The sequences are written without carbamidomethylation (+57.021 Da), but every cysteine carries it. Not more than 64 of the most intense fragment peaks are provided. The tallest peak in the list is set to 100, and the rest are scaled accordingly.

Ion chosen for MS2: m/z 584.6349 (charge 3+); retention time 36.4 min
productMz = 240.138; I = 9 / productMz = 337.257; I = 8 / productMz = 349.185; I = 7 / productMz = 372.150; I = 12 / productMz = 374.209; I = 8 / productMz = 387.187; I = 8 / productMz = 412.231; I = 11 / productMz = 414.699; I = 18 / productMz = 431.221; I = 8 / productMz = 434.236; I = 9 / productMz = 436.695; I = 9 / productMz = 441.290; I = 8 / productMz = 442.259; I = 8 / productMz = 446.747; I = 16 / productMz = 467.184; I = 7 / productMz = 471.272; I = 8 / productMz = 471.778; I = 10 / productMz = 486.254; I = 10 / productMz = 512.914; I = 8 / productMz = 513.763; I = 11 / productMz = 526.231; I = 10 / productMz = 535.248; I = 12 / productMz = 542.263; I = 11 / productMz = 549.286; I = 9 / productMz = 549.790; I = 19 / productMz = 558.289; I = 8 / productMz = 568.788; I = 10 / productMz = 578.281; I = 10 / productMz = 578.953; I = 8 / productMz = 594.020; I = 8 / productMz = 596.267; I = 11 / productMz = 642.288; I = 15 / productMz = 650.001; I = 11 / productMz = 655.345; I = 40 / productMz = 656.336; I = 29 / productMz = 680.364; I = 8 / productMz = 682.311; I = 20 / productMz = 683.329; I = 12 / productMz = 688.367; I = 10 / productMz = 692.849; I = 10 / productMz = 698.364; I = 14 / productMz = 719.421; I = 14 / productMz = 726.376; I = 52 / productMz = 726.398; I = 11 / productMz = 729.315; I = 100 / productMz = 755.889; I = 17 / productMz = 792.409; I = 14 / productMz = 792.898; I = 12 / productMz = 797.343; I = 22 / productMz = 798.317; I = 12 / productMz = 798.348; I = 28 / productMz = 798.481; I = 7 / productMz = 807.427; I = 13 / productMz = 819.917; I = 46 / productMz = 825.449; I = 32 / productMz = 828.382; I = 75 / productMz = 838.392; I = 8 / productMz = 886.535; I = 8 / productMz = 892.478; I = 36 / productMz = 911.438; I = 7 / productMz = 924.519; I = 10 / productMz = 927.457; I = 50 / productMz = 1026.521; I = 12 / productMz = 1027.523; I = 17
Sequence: LGADGQLAVVVSDDHAGK 0.99
Molecular formula: C74H122N22O27; Calculated monoisotopic mass: 1750.8850 Da; Precursor error: -1.2 ppm; Share of listed intensity explained: 51%; Bond coverage: 11 of 17; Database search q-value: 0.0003; Protein's organism: Bos taurus; Neutral mass: 1750.883 Da
Marked peaks: 372.150: internal ADGQ; 412.231: y4+; 414.699: y8++; 513.763: y10++; 542.263: b6+; 549.286: y11++; 578.953: precursor-NH3+++; 642.288: y6+; 655.345: b7+; 698.364: y14++; 726.376: b8+; 729.315: y7+; 755.889: y15++; 807.427: b9-H2O+; 819.917: y17++; 825.449: b9+; 828.382: y8+; 924.519: b10+; 927.457: y9+; 1026.521: y10+

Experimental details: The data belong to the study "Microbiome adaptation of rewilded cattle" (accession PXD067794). Organism of origin: Bos taurus. Digestion protease: trypsin. MS/MS acquired on timsTOF Pro.